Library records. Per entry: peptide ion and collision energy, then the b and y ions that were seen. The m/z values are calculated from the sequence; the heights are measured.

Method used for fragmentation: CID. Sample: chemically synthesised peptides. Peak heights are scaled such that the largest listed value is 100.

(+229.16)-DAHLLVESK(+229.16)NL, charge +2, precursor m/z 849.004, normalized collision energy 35
345.197 40 b1+
416.234 24 b2+
459.777 2 y6++
553.293 61 b3+
603.403 15 y3+
641.390 2 y9++
666.377 69 b4+
676.909 6 y10++
690.435 65 y4+
726.435 41 b9++
779.461 62 b5+
783.456 67 b10++
819.477 67 y5+
878.530 42 b6+
918.546 73 y6+
1007.572 38 b7+
1031.630 100 y7+
1094.604 4 b8+
1144.714 51 y8+
1281.773 28 y9+
1352.810 38 y10+
1451.862 1 b9+

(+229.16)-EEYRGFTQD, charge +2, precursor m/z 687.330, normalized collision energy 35
262.103 3 y2+
359.213 19 b1+
363.151 4 y3+
404.214 17 b4++
432.724 7 b5++
488.255 51 b2+
506.258 11 b6++
508.228 2 y8++
510.219 3 y4+
556.782 19 b7++
567.241 5 y5+
620.812 100 b8++
651.319 30 b3+
723.342 4 y6+
807.420 12 b4+
864.441 3 b5+
886.405 57 y7+
1011.510 4 b6+
1015.448 20 y8+
1112.557 3 b7+

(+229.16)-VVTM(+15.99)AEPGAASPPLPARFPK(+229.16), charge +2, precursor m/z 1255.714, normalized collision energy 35
817.983 21 y14++
876.470 36 b6+
944.588 29 y6+
1172.618 7 b10+
1338.810 21 y10+
1409.847 7 y11+
1566.840 7 b14+
1634.958 100 y14+
1764.001 7 y15+
1835.038 7 y16+

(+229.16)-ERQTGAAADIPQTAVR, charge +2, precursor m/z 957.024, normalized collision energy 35
446.272 1 y4+
515.314 2 b2+
565.294 3 b9++
671.383 8 y6+
699.870 1 y14++
734.391 2 b12++
777.921 12 y15++
784.468 100 y7+
820.434 4 b14++
869.968 5 b15++
872.479 1 b6+
899.495 3 y8+
1014.553 2 b8+
1041.569 1 y10+
1112.606 9 y11+
1129.580 95 b9+
1169.627 2 y12+
1242.664 8 b10+
1270.675 2 y13+
1398.734 2 y14+
1738.929 6 b15+

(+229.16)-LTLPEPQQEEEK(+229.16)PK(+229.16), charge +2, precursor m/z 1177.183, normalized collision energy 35
343.254 8 b1+
376.276 5 y1+
444.302 25 b2+
473.328 24 y2+
557.386 48 b3+
654.439 1 b4+
673.390 1 y7++
783.481 43 b5+
785.946 27 y9++
830.586 18 y3+
850.467 2 y10++
880.534 4 b6+
898.993 55 y11++
941.022 10 b12++
955.535 15 y12++
959.629 15 y4+
989.549 6 b13++
1006.059 21 y13++
1008.593 7 b7+
1088.672 16 y5+
1136.651 7 b8+
1217.714 7 y6+
1265.694 10 b9+
1345.773 6 y7+
1394.736 10 b10+
1473.831 2 y8+
1523.779 22 b11+
1570.884 71 y9+
1699.927 4 y10+
1796.979 100 y11+
1881.037 29 b12+
1910.063 9 y12+

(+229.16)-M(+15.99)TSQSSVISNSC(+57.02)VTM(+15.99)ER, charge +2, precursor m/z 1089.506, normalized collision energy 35
966.476 50 b7+
1012.419 50 y8+
1099.451 50 y9+
1212.535 100 y10+

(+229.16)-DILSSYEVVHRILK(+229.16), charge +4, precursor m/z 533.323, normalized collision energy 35
299.206 3 y5+++
301.726 2 y3++
332.229 6 y6+++
345.197 3 b1+
365.252 13 y7+++
376.276 24 y1+
379.776 19 y4++
408.266 8 y8+++
448.306 60 y5++
458.281 23 b2+
462.620 32 y9+++
489.360 19 y2+
491.631 26 y10+++
497.840 74 y6++
510.282 23 b11+++
520.642 21 y11+++
547.374 44 y7++
547.977 58 b12+++
558.336 2 y12+++
571.365 23 b3+
585.672 6 b13+++
596.031 2 y13+++
602.444 15 y3+
611.895 100 y8++
658.397 21 b4+
686.869 11 b10++
693.427 18 y9++
736.943 21 y10++
745.429 26 b5+
764.920 2 b11++
780.459 23 y11++
908.493 10 b6+
1037.535 8 b7+
1136.604 2 b8+

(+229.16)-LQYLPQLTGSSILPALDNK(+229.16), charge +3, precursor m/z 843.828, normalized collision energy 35
343.254 4 b1+
359.718 1 y4++
376.276 20 y1+
443.763 11 y6++
471.313 5 b2+
490.319 7 y2+
500.305 9 y7++
600.363 6 y9++
605.346 14 y3+
634.376 2 b3+
643.880 8 y10++
672.390 4 y11++
718.430 7 y4+
722.914 4 y12++
747.460 31 b4+
779.456 15 y13++
789.467 7 y5+
843.485 1 y14++
886.520 100 y6+
892.012 2 y15++
972.572 4 b6+
999.604 31 y7+
1030.085 5 y17++
1085.656 6 b7+
1094.115 5 y18++
1112.688 6 y8+
1186.703 20 b8+
1199.720 4 y9+
1243.725 4 b9+
1343.773 2 y11+
1444.821 1 y12+
1530.873 5 b12+
1643.957 5 b13+